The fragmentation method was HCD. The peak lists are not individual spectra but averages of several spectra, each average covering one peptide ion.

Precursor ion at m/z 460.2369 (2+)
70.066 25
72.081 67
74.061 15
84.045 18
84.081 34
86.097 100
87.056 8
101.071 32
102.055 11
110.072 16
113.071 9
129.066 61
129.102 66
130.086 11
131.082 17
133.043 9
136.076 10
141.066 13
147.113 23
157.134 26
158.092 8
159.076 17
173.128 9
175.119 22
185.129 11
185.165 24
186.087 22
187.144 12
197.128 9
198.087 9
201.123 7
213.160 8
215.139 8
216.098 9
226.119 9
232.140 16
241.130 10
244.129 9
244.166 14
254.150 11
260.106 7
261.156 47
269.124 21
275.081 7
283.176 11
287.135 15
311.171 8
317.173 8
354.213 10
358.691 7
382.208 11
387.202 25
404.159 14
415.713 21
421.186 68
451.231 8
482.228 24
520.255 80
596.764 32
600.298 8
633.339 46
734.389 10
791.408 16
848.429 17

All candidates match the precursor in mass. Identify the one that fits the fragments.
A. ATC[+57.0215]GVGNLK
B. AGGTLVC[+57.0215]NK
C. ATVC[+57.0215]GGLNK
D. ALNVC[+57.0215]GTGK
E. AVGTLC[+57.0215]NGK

Answer B: AGGTLVC[+57.0215]NK.

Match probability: 99%
Identified fragments: y1 +K at 147.113; y2 +N at 261.156; y3 +C[+57.0215] at 421.186; y4 +V at 520.255; y5 +L at 633.339; y5²⁺ at 317.173; y6 +T at 734.389; y7 +G at 791.408; y8 +G at 848.429; b2 +AG at 129.066; b3 +G at 186.087; b4 +T at 287.135; y1-H2O at 129.102; y1-NH3 at 130.086; y2-NH3 at 244.129; y3-NH3 at 404.159; y6-H2O²⁺ at 358.691; y7-H2O²⁺ at 387.202; y8-H2O²⁺ at 415.713; b4-H2O at 269.124; b5-H2O at 382.208; a2 at 101.071; a3 at 158.092; parent-H2O²⁺ at 451.231; int(GT-CO) at 131.082; int(GT-H2O) at 141.066; int(GT) at 159.076; int(LV-CO) at 185.165; int(TL-CO) at 187.144; int(TL-H2O) at 197.128; int(GGT-H2O) at 198.087; int(LV) at 213.160; int(TL) at 215.139; int(GGT) at 216.098; int(VC[+57.0215]) at 260.106; int(C[+57.0215]N) at 275.081; Imm-V at 72.081; Imm-T at 74.061; Imm-K-NH3 at 84.081; Imm-L/I at 86.097; Imm-N at 87.056; Imm-C(cam) at 133.043